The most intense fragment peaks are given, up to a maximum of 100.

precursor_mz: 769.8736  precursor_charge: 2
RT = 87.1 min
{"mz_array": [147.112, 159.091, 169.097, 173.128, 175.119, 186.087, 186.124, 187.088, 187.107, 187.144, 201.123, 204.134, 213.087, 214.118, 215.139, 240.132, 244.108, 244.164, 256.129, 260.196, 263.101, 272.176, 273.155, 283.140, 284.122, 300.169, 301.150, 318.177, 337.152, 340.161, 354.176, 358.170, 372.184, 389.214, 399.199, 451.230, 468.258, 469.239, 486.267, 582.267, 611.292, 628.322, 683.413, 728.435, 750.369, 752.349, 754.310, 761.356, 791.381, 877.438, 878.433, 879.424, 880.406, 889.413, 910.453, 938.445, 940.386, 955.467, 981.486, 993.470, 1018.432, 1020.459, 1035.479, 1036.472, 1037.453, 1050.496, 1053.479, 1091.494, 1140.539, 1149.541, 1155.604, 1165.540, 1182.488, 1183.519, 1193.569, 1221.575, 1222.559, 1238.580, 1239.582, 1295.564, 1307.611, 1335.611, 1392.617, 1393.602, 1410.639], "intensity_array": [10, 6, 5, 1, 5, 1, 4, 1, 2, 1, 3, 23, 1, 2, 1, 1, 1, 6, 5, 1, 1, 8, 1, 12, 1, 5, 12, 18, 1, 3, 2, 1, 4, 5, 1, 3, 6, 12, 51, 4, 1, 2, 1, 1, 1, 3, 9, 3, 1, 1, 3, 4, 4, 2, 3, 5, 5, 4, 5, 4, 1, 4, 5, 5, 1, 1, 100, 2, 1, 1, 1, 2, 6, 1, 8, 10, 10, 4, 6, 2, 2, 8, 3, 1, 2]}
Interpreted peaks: 147.112 (y1), 159.091 (immonium W), 169.097 (int. PA), 186.087 (int. AN), 186.124 (y2-H2O), 187.107 (y2-NH3), 204.134 (y2), 213.087 (int. DP), 244.108 (int. WG), 263.101 (int. FD), 272.176 (a2), 283.140 (int. PAN), 284.122 (int. DPA), 300.169 (b2), 301.150 (y6++), 318.177 (y3), 340.161 (int. PANG), 372.184 (y4-NH3), 389.214 (y4), 469.239 (y5-NH3), 486.267 (y5), 582.267 (int. DRYF), 611.292 (b10++), 628.322 (b5), 761.356 (prec-NH3++), 791.381 (b6), 910.453 (a7), 938.445 (b7), 1035.479 (b8-H2O), 1050.496 (y9-NH3), 1053.479 (b8), 1165.540 (y10-NH3), 1193.569 (a10), 1221.575 (b10), 1222.559 (y11-NH3), 1239.582 (y11), 1307.611 (a11), 1335.611 (b11), 1392.617 (b12)
Suggested sequence: LWGDRYFDPANGK (99%)
Mass error: +0.8 ppm | Bond coverage: 9 of 12 | Source protein: Elongation factor 2 (EEF2, P13639) | Position in protein: 260-272 | Protein's organism: Homo sapiens

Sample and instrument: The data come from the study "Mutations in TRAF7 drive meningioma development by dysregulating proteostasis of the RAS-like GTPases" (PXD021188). Biological source: Homo sapiens. Sample conditions: material: primary meningeal cells; extract: tryptic digest, total proteome. Peptides were generated by digestion with trypsin. Data were collected on Q Exactive HF.